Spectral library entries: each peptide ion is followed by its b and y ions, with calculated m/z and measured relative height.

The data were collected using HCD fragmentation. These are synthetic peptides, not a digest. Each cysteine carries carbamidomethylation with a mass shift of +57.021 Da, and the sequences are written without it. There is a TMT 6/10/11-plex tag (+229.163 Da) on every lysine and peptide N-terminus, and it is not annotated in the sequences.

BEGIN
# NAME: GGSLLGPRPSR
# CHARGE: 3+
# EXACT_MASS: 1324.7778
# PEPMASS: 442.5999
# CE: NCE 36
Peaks
[175.12, 49%] y1
[262.15, 3%] y2
[306.68, 5%] y5++
[335.19, 7%] y6++
[344.21, 6%] b2
[359.20, 43%] y3
[391.74, 6%] y7++
[431.25, 74%] b3
[448.28, 2%] y8++
[484.30, 7%] b8++
[520.30, 7%] y10++
[544.33, 100%] b4
[576.34, 16%] b10++
[657.41, 17%] b5
[669.38, 6%] y6
[714.43, 12%] b6
[782.46, 3%] y7
END

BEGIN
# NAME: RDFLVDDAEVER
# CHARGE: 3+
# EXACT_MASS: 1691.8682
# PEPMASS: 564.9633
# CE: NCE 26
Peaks
[175.12, 46%] y1
[193.64, 3%] b1++
[251.15, 44%] b2++
[304.16, 4%] y2
[324.69, 8%] b3++
[381.23, 18%] b4++
[403.23, 22%] y3
[430.76, 22%] b5++
[466.72, 1%] y8++
[488.28, 87%] b6++
[501.30, 3%] b2
[532.27, 12%] y4
[545.79, 100%] b7++
[581.31, 16%] b8++
[603.31, 58%] y5
[645.83, 51%] b9++
[648.37, 1%] b3
[695.36, 18%] b10++
[718.34, 45%] y6
[759.89, 33%] b11++
[833.36, 34%] y7
[860.52, 2%] b5
[932.43, 10%] y8
[975.55, 1%] b6
[1045.52, 2%] y9
[1090.57, 1%] b7
[1192.58, 9%] y10
[1290.65, 2%] b9
END

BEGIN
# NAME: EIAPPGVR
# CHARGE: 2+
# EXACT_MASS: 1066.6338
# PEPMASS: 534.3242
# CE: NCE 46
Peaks
[175.12, 100%] y1
[274.19, 3%] y2
[359.21, 69%] b1
[428.26, 9%] y4
[472.30, 47%] b2
[525.31, 28%] y5
[543.33, 81%] b3
[596.35, 14%] y6
[640.39, 4%] b4
[709.44, 19%] y7
[794.46, 7%] b6
END

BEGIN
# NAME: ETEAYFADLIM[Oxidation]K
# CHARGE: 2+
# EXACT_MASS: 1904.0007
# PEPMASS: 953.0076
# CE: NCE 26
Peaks
[359.21, 59%] b1
[376.28, 46%] y1
[460.26, 26%] b2
[523.31, 50%] y2
[589.30, 57%] b3
[636.40, 24%] y3
[660.34, 56%] b4
[749.48, 100%] y4
[823.40, 75%] b5
[864.51, 24%] y5
[935.54, 47%] y6
[1041.51, 28%] b7
[1082.61, 44%] y7
[1156.54, 97%] b8
[1245.68, 24%] y8
[1269.62, 23%] b9
[1316.71, 26%] y9
[1382.70, 33%] b10
[1445.75, 7%] y10
[1529.74, 18%] b11
[1546.80, 15%] y11
END

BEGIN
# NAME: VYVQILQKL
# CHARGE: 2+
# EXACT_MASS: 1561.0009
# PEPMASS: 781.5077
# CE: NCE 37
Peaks
[329.24, 100%] b1
[486.33, 3%] y6++
[489.36, 40%] y2
[492.30, 74%] b2
[591.37, 54%] b3
[617.42, 50%] y3
[715.96, 37%] b8++
[719.43, 75%] b4
[730.50, 56%] y4
[832.51, 49%] b5
[843.59, 29%] y5
[945.60, 26%] b6
[971.65, 36%] y6
[1070.71, 24%] y7
[1073.66, 15%] b7
[1233.78, 45%] y8
END

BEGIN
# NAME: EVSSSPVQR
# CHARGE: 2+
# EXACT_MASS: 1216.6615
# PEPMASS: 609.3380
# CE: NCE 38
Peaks
[175.12, 100%] y1
[303.18, 9%] y2
[359.21, 76%] b1
[458.28, 24%] b2
[499.30, 18%] y4
[545.31, 17%] b3
[586.33, 9%] y5
[632.35, 31%] b4
[673.36, 13%] y6
[719.38, 93%] b5
[760.39, 45%] y7
[859.46, 55%] y8
[915.50, 44%] b7
[1043.56, 20%] b8
END

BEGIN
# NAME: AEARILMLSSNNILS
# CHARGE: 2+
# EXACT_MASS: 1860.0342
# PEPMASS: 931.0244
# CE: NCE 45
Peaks
[219.13, 12%] y2
[301.21, 48%] b1
[430.25, 67%] b2
[501.29, 24%] b3
[507.80, 47%] b7++
[564.34, 32%] b8++
[607.86, 47%] b9++
[651.38, 35%] b10++
[657.39, 26%] b4
[708.40, 100%] b11++
[765.42, 45%] b12++
[770.47, 8%] b5
[883.56, 9%] b6
[1014.60, 21%] b7
[1127.68, 8%] b8
[1415.79, 11%] b11
END

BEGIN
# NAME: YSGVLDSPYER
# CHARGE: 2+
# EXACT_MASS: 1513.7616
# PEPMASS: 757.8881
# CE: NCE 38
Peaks
[175.12, 43%] y1
[304.16, 4%] y2
[393.23, 22%] b1
[467.22, 2%] y3
[480.27, 10%] b2
[537.29, 15%] b3
[564.28, 11%] y4
[636.36, 26%] b4
[651.31, 100%] y5
[749.44, 10%] b5
[766.34, 3%] y6
[864.47, 43%] b6
[879.42, 3%] y7
[951.50, 13%] b7
[978.49, 1%] y8
[1035.51, 4%] y9
[1122.54, 8%] y10
[1211.61, 1%] b9
[1340.66, 2%] b10
END

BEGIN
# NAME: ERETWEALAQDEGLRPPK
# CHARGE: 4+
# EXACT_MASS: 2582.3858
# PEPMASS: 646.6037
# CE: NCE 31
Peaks
[285.69, 3%] y3++
[322.68, 2%] b3++
[376.28, 10%] y1
[448.80, 15%] y6++
[473.33, 3%] y2
[513.32, 48%] y7++
[530.77, 9%] b6++
[566.29, 5%] b7++
[570.38, 11%] y3
[570.83, 4%] y8++
[622.83, 8%] b8++
[634.86, 6%] y9++
[647.35, 100%] y15+++
[658.35, 7%] b9++
[670.38, 11%] y10++
[672.01, 10%] b15+++
[722.38, 4%] b10++
[726.92, 6%] y11++
[762.44, 10%] y12++
[779.89, 41%] b11++
[826.96, 3%] y13++
[844.41, 9%] b12++
[872.92, 3%] b13++
[920.00, 2%] y14++
[1007.51, 1%] b15++
[1131.56, 2%] b7
[1244.65, 1%] b8
END

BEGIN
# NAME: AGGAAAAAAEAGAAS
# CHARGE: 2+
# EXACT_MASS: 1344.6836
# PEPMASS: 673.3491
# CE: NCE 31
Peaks
[177.09, 12%] y2
[305.15, 8%] y4
[376.18, 8%] y5
[557.32, 20%] b5
[628.36, 44%] b6
[699.40, 84%] b7
[770.44, 100%] b8
[841.47, 52%] b9
[970.52, 32%] b10
[1041.55, 12%] b11
[1098.57, 8%] b12
[1169.61, 4%] b13
END